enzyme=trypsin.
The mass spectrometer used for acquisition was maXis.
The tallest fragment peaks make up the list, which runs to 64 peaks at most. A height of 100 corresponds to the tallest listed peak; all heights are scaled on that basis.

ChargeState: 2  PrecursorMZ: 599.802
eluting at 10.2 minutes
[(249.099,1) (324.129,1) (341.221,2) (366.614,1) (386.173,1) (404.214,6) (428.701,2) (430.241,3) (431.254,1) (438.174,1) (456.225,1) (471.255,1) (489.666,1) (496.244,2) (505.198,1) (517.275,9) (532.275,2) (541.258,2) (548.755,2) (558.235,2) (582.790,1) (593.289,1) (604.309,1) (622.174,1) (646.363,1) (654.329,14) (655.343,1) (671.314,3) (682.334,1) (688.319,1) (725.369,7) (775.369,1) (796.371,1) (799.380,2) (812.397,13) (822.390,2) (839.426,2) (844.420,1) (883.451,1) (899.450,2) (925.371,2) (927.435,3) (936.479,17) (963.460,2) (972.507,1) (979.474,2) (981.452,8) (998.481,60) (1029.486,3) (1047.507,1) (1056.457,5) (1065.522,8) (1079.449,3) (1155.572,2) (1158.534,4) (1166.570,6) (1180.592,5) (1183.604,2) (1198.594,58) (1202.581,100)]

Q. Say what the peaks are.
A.
| m/z | ion |
|---|---|
| 430.241 | y4 |
| 456.225 | b4-H2O |
| 517.275 | y5 |
| 654.329 | y6 |
| 682.334 | b6 |
| 725.369 | y7 |
| 812.397 | y8 |
| 981.452 | y9-NH3 |
| 998.481 | y9 |
| 1198.594 | precursor |

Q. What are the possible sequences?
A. TVWSAHSGPTR (confident)

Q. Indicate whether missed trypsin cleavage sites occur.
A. The peptide contains none.

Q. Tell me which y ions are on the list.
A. y4, y5, y6, y7, y8 and y9.

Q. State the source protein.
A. Proprotein convertase subtilisin/kexin type 9 (PCSK9, Q8NBP7), residues 459 to 469.

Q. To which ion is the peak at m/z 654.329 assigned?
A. The ion observed at m/z 654.329 is y6. It represents the last 6 residues (HSGPTR), charge 1+.